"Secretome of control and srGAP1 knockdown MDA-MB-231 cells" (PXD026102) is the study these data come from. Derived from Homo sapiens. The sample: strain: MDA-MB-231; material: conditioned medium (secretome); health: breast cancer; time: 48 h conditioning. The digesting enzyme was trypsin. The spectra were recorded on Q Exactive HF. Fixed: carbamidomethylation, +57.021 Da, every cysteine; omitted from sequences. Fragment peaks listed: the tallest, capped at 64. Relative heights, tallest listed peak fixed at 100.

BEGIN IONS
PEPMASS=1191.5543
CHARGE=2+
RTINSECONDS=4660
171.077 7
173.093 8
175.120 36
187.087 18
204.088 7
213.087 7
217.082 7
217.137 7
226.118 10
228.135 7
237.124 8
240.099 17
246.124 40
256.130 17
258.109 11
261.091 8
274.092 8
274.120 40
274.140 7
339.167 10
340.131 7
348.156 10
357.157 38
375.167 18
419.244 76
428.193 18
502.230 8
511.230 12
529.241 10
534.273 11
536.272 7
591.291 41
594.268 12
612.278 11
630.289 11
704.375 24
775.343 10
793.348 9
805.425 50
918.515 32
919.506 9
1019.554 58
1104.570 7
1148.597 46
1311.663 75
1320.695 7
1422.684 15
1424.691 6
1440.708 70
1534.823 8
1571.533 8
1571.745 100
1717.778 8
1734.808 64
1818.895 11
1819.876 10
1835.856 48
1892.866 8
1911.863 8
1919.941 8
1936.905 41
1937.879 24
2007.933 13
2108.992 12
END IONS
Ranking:
1) SWTATTYMEYETLTLGDMIR, firm, 99%
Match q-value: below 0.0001; From protein: Dipeptidyl peptidase 1 (CTSC, P53634); Location: 184-203; Organism: Homo sapiens; Precursor neutral mass: 2381.094 Da
Peak identities: 1571.745 (y13+), 419.244 (y3+), 1311.663 (y11+), 1440.708 (y12+), 1734.808 (y14+), 1019.554 (y9+), 805.425 (y7+), 1835.856 (y15+), 1148.597 (y10+), 1936.905 (y16+), 591.291 (y5+), 246.124 (a2+), 274.120 (b2+), 357.157 (b3-H2O+), 175.120 (y1+), 918.515 (y8+), 704.375 (y6+), 375.167 (b3+), 428.193 (b4-H2O+), 256.130 (internal TAT-H2O), 1422.684 (y12-H2O+), 2007.933 (y17+), 2108.992 (y18+), 630.289 (b6-H2O+), 534.273 (y4+), 529.241 (b5-H2O+), 793.348 (b7-H2O+), 261.091 (internal ME), 1717.778 (y14-NH3+), 173.093 (internal TA), 274.140 (internal TAT)